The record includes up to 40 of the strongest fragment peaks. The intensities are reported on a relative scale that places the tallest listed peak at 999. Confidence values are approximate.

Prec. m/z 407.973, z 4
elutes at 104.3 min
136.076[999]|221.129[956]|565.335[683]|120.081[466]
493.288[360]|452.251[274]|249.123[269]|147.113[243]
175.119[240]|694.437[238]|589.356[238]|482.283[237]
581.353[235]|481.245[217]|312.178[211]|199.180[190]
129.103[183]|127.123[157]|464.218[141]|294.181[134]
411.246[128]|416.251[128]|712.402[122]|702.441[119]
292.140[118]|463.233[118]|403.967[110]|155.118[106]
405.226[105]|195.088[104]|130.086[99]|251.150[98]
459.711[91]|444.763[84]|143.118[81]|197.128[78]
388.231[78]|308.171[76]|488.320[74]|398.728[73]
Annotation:
* 136.076 = immonium Y
* 493.288 = y9(2+)
* 175.119 = y1
* 694.437 = y6
* 482.283 = y4
* 581.353 = y5
* 481.245 = b3
* 312.178 = y2
* 127.123 = a1
* 464.218 = b3-NH3
* 411.246 = y3
* 416.251 = y7(2+)
* 292.140 = internal PGH
* 463.233 = b3-H2O
* 155.118 = b1
* 405.226 = internal PGHL
* 195.088 = internal GH
* 251.150 = internal HL
* 459.711 = b7-NH3(2+)
* 444.763 = y8(2+)
* 308.171 = internal GHL
Possible peptides:
* [Delta:H(2)C(2)]-KYYYPGHLVAVHR, 80%

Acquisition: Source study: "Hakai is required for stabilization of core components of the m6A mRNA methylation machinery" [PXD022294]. The sample material stems from Drosophila melanogaster. The sample: strain: S2R+; material: cells; genotype: control knockdown (lacZ dsRNA). Proteins were proteolysed with trypsin. Fragmentation: HCD; instrument: Q Exactive Plus.